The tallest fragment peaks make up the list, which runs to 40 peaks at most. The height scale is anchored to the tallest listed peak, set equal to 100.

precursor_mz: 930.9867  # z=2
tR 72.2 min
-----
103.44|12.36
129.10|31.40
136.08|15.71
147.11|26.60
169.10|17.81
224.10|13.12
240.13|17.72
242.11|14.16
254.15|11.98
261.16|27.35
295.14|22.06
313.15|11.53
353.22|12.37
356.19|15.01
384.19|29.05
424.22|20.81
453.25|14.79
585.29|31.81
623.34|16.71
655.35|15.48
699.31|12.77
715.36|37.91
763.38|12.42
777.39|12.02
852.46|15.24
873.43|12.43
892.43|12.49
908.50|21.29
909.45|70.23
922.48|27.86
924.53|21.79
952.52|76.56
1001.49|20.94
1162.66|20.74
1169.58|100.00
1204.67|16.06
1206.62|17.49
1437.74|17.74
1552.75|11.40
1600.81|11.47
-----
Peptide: GAQERLPTVPLSGMYNK
How sure: 90%
Could also be: none close
Mods: none
Calculated monoisotopic mass: 1859.9564 Da
Precursor mass error: +1.3 ppm
Backbone bonds with an ion: 6 of 16
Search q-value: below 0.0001
Species: Mus musculus
Order not shown by the fragments: G1-L6, P7-V9, P10-L11, S12-M14
Ions assigned: y1-H2O (129.10) | imm Y (136.08) | y1 (147.11) | y2 (261.16) | y3 (424.22) | b6 (655.35) | y6 (699.31) | y8-NH3 (892.43) | y8 (909.45) | precursor-NH3^2+ (922.48) | a9 (924.53) | b9 (952.52) | b11 (1162.66) | y11 (1206.62) | b14 (1437.74) | b15 (1600.81)

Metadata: Sample source (organism): Mus musculus. Sample details: strain: C57BL/10J; extract: SDS lysate, MED FASP LysC and trypsin digest. Digestion protease: trypsin. The measurements used Q Exactive HF as the mass spectrometer and HCD for fragmentation.